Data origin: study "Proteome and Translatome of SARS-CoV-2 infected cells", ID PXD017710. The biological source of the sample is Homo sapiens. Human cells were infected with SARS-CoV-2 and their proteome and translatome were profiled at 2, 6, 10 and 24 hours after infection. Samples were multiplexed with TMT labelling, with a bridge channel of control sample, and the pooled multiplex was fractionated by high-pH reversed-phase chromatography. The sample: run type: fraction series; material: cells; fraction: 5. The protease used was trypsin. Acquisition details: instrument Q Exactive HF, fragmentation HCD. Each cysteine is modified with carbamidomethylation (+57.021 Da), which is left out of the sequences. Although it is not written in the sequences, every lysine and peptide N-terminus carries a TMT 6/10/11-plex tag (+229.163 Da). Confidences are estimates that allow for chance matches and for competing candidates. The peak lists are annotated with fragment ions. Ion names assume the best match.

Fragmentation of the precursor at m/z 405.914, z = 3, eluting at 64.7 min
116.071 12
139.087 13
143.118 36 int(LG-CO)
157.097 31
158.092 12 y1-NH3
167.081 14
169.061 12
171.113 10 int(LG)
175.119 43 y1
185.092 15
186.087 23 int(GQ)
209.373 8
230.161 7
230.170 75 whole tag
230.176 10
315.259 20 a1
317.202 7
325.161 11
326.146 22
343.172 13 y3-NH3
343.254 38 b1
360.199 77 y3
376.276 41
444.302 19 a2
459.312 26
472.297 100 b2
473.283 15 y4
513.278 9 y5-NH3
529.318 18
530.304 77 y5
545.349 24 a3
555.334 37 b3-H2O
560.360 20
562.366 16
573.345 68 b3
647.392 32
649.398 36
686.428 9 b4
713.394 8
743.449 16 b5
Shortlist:
1. LETLGIGQR 99%
PTMs: only the fixed ones
Calculated mass: 1214.7186 Da
Backbone bonds with an ion: 7 of 8
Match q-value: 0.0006
From protein: Methionine adenosyltransferase 2 subunit beta (MAT2B, Q9NZL9)
Location: 300-308
Organism: Homo sapiens